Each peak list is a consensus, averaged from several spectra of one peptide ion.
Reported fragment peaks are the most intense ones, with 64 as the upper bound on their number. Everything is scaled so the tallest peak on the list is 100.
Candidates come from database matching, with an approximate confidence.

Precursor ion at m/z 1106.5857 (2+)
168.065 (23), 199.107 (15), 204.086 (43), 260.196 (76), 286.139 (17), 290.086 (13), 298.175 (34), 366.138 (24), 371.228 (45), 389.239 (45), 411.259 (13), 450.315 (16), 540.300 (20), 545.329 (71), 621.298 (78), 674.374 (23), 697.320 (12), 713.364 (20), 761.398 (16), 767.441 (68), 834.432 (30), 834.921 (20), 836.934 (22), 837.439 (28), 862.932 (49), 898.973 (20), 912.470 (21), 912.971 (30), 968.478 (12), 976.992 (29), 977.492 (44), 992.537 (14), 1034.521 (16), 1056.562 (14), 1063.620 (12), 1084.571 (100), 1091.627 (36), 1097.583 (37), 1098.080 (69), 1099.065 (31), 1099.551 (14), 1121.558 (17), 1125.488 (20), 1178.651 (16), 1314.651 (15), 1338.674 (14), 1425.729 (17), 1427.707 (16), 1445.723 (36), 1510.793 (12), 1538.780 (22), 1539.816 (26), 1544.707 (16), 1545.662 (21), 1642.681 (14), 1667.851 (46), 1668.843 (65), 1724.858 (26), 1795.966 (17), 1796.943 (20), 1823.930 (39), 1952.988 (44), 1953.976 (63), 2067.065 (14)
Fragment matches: y2 +IK at 260.20, y3 +E at 389.24, y5 +GV at 545.33, y6 +E at 674.37, y9 +C(+57.02)SL at 1034.52, y10 +S at 1121.56, y13 +PQV at 1445.72, y15²⁺ +AR at 836.93, b2 +TP at 199.11, b3 +V at 298.18, b4 +L at 411.26, b5 +E at 540.30, b7 +AR at 767.44, b9 +PQ at 992.54, b10 +V at 1091.63, b11 +S at 1178.65, b12 +C(+57.02) at 1338.67, b13 +S at 1425.73, b13²⁺ at 713.36, b14 +L at 1538.78, b15 +E at 1667.85, b15²⁺ at 834.43, b16 +G at 1724.86, b16²⁺ at 862.93, b17 +V at 1823.93, b17²⁺ at 912.47, b18 +E at 1952.99, b18²⁺ at 976.99, y3-H2O at 371.23, y13-H2O at 1427.71, b14-NH3²⁺ at 761.40, b18-NH3²⁺ at 968.48, a10 at 1063.62, a14 at 1510.79, p-H2O²⁺ at 1097.58, p-NH3²⁺ at 1098.08, int(EGV) at 286.14, b15²⁺ isotope at 834.92, y15²⁺ isotope at 837.44, b17²⁺ isotope at 912.97, b18²⁺ isotope at 977.49, b15 isotope at 1668.84, b18 isotope at 1953.98
Likeliest peptide: TPVLEARPQVSC(+57.02)SLEGVEIK
Confidence in the match: 99%
Alternative assignments: -
Modified residues: carbamidomethylation on C12
Matched intensity: 71%
Cleavages seen: 15 of 19
Protein: Complement factor B (Cfb, P04186)
Location: 23-42
Species: Mus musculus
Residues whose order the peaks leave open: T1-P2, A6-R7, P8-Q9, I19-K20

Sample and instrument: Sample source (organism): Mus musculus. Peptides were fragmented with HCD.